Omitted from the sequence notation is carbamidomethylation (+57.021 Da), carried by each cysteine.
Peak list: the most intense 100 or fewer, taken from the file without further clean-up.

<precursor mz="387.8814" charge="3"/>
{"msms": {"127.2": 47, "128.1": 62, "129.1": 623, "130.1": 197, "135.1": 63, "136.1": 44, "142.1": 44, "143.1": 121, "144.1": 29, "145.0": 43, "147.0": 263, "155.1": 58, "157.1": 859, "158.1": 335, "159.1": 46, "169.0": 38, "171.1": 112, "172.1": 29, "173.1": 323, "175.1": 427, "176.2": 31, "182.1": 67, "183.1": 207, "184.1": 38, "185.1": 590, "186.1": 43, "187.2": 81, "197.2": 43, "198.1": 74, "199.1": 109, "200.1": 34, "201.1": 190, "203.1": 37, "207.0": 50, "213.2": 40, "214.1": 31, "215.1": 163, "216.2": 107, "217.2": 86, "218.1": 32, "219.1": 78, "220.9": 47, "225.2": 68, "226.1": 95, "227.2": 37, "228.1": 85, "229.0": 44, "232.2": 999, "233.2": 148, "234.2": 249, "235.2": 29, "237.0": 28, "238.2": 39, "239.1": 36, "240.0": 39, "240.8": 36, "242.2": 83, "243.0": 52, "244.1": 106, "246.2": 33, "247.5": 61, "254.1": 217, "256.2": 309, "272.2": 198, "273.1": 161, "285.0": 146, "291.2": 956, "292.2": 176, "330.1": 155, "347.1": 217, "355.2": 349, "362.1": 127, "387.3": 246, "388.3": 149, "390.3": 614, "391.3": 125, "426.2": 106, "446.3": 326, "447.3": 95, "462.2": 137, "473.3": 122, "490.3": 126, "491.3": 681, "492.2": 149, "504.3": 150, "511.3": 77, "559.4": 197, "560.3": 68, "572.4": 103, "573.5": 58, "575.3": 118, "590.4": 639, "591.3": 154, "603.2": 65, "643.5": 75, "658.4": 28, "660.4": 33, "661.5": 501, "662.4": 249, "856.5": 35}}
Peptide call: IKDM[+15.9949]VIVDGR (confidence 99%)
Mods: oxidation on M4
Intensity explained: 22%
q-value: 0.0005
Peak identities:
y2	232.2
y1-H2O	157.1
y1	175.1
y4	446.3
y3	347.1
y5	559.4
y2-NH3	215.1
b4	504.3
y4 M+1	447.3
b2	242.2
y5 M+1	560.3
b2-NH3	225.2
y6	658.4

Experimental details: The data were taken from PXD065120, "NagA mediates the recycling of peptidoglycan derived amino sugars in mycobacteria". Taxon: Mycolicibacterium smegmatis. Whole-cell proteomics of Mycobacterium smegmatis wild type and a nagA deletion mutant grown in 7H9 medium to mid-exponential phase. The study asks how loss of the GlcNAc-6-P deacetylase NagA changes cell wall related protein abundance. Protein digestion was performed with trypsin. Acquisition instrument: Orbitrap Fusion. Expect fragment mass errors of up to 0.5 m/z.